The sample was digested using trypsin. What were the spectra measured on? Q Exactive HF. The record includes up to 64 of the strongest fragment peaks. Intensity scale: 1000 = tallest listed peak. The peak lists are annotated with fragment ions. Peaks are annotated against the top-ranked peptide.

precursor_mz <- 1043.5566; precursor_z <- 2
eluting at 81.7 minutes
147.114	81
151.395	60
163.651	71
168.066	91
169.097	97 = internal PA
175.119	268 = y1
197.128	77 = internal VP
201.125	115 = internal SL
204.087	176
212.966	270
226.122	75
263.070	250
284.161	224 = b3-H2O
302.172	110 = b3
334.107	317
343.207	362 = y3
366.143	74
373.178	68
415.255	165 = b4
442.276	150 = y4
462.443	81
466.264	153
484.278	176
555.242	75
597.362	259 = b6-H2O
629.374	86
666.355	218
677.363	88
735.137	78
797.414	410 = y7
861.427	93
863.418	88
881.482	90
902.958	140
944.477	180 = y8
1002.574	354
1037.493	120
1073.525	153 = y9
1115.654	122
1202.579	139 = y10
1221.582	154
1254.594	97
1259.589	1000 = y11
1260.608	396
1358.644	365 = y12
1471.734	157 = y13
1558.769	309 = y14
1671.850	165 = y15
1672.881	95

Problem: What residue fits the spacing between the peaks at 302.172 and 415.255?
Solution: The difference is 113.083, which corresponds to leucine or isoleucine (L/I), residue mass 113.084.

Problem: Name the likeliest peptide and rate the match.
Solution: TSLILSLVGEEFPEEVPAR
Probability correct: 99%

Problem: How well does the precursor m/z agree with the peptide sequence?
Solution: A theoretical m/z of 1043.5570 puts the error at -0.4 ppm.

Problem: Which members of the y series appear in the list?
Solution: y1, y3, y4, y7, y8, y9, y10, y11, y12, y13, y14 and y15.

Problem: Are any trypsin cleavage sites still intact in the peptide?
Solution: No.